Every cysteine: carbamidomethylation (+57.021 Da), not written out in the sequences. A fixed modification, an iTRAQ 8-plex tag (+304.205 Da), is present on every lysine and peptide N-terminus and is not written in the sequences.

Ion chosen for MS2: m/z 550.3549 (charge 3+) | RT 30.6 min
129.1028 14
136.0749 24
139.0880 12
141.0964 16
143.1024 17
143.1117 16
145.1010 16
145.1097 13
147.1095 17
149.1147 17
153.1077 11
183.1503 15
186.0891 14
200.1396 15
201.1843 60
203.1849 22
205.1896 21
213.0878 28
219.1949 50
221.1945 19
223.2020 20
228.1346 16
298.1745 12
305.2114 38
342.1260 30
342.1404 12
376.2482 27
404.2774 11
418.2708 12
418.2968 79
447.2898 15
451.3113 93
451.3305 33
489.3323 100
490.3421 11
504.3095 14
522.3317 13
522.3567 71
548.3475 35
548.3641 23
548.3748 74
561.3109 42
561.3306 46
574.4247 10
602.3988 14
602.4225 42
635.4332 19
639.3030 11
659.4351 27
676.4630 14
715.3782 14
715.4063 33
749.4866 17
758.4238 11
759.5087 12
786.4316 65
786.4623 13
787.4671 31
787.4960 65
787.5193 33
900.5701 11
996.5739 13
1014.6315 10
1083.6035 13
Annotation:
mz,ion
305.21,tag ion
418.30,b1
451.31,y1
489.33,b2
522.36,y2
574.42,a3
602.42,b3
635.43,y3
659.44,b4
749.49,y4
787.50,b5
900.57,b6
1014.63,b7
Interpretation: LALGQINIAK
Match confidence: secure, 99%
Also possible: none in contention
Mods: only the fixed ones; Formula: C61[13C]14H133N19[15N]2O19; Monoisotopic mass: 1648.0497 Da; Matched intensity: 34%; Cleavages seen: 9 of 9; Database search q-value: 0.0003; Protein: Nucleolar GTP-binding protein 1 (GTPBP4, A0ABI7YMR7); Protein positions: 94-103; Species: Felis catus; Residues the ladder does not order: none

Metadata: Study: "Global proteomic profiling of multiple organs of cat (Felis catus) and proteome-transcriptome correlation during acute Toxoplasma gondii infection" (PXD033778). The origin of the sample is Felis catus. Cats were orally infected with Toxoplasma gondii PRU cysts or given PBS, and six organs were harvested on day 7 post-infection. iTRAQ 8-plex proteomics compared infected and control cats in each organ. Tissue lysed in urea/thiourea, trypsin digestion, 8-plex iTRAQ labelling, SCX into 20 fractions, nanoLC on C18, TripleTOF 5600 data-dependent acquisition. Recorded for this sample: time: 7 days post-infection. The sample was digested using trypsin. Acquired on TripleTOF 5600.